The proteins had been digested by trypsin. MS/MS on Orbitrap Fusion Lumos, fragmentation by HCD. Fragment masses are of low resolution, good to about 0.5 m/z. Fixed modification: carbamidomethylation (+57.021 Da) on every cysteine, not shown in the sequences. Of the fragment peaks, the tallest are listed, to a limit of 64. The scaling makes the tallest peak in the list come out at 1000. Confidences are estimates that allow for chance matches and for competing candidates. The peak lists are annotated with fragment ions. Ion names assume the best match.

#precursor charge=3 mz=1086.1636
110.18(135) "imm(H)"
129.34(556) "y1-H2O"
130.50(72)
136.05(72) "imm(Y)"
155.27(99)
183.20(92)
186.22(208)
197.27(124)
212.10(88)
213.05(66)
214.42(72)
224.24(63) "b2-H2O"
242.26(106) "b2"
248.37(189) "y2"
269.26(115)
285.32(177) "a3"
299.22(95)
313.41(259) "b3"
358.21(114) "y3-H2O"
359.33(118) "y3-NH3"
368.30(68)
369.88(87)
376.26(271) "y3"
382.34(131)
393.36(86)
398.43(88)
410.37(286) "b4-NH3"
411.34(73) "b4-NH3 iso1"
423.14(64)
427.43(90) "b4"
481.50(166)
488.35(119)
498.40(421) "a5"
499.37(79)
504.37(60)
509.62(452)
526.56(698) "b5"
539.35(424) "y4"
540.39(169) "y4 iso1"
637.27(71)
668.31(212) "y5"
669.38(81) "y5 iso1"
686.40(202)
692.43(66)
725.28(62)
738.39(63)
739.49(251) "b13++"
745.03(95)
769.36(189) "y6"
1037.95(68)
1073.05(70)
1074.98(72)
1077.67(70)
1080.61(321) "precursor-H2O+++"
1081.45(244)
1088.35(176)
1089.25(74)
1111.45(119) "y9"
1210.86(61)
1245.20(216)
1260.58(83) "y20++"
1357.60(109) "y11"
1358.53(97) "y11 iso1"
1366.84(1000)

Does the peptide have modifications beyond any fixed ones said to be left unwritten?
No, none to report.

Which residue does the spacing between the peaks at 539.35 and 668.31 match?
The spacing comes out at 128.96. That corresponds to glutamate (E), residue mass 129.04.

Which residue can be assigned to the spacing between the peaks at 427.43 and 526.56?
The step is 99.13; valine (V) has residue mass 99.07 and matches it.

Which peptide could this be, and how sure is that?
KIANVPNTEEDEHFCDFVDNLTEYQTK
Probability correct: 99%

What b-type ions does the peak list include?
b2, b3, b4, b5 and b13.